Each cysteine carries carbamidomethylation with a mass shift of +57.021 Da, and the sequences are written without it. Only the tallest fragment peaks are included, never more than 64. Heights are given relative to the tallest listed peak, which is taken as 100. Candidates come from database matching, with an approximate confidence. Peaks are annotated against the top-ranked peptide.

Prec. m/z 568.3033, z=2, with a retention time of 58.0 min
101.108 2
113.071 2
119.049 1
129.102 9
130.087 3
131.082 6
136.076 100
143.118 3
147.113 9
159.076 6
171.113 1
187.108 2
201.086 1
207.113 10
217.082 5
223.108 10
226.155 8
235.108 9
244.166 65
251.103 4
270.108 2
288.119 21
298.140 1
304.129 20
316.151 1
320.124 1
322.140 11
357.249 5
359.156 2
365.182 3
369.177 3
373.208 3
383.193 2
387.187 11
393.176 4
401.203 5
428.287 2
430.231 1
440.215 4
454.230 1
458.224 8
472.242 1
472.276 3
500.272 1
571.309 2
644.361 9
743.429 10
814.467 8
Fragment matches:
147.113 → y1
244.166 → y2
357.249 → y3
428.287 → y4
644.361 → y6
743.429 → y7
814.467 → y8
159.076 → b2
322.140 → b3
393.176 → b4
129.102 → y1-H2O
130.087 → y1-NH3
226.155 → y2-H2O
304.129 → b3-H2O
131.082 → a2
365.182 → a4
143.118 → internal-AV-CO
171.113 → internal-AV
187.108 → internal-VS
201.086 → internal-EA
207.113 → internal-YA-CO
217.082 → internal-SE
223.108 → internal-SY-CO
235.108 → internal-YA
251.103 → internal-SY
270.108 → internal-SEA-H2O
288.119 → internal-SEA
298.140 → internal-VSE-H2O
316.151 → internal-VSE
387.187 → internal-AVSE
401.203 → internal-SEAI
101.108 → imm(K)
136.076 → imm(Y)
Proposed peptide: ASYAVSEAIPK 99%
Mods: none
Formula: C51H82N12O17
Explained intensity: 91%
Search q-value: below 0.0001
Protein: Xaa-Pro aminopeptidase 1 (Xpnpep1, Q6P1B1)
Species: Mus musculus
Neutral mass: 1134.592 Da
Order not fixed by the main ion series: A1-S2, S6-E7

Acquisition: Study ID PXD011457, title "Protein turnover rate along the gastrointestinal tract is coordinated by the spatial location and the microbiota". Origin (species): Mus musculus. Recorded for this sample: fraction: SAX fraction pH 11. Cleavage enzyme: trypsin. Spectra were acquired by HCD fragmentation.